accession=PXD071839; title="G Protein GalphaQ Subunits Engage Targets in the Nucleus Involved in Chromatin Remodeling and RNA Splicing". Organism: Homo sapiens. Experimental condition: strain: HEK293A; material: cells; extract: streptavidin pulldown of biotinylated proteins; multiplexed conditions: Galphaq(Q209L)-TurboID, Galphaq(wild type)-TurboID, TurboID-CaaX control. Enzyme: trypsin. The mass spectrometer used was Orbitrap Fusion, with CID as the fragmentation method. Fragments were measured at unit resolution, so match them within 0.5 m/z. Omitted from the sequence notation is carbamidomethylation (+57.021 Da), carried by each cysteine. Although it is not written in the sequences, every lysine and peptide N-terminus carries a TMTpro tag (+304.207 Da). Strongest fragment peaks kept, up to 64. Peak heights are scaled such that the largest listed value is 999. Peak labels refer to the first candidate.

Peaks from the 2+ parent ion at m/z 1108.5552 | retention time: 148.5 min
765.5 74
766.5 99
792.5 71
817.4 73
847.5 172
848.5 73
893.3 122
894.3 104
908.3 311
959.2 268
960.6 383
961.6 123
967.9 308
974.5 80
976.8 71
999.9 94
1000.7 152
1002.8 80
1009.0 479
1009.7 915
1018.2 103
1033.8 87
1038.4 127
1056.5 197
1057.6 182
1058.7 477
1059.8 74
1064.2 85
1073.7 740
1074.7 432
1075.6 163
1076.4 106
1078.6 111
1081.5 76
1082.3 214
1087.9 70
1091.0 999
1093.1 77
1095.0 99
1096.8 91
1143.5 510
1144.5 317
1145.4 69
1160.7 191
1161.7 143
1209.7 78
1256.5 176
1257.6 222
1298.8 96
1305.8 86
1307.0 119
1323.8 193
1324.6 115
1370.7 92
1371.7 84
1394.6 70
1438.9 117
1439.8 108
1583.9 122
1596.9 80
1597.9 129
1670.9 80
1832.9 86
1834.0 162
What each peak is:
b6	847.5
b6 isotope	848.5
y8	893.3
b7	960.6
b7 isotope	961.6
y9	1056.5
b8	1073.7
b8 isotope	1074.7
y10	1143.5
y10 isotope	1144.5
b9	1160.7
b9 isotope	1161.7
y11	1256.5
b10-H2O	1305.8
b10	1323.8
b10 isotope	1324.6
b11	1438.9
b11 isotope	1439.8
y15	1596.9
b15	1832.9
Best hit: LSDGGLLLSYDGSSYTTY (0.90)
Modifications: only the fixed ones
Elemental formula: C93[13C]7H151N19[15N]2O35
Calculated monoisotopic mass: 2215.0857 Da
Precursor mass error: +4.6 ppm
Explained intensity: 36%
Bond coverage: 8 of 17
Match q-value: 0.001
Protein: Acetyl-CoA carboxylase 1 (ACACA, Q13085)
Protein positions: 709-726
Protein's organism: Homo sapiens
Order not fixed by the main ion series: L1-D3, G4-L6, G12-Y15, T16-Y18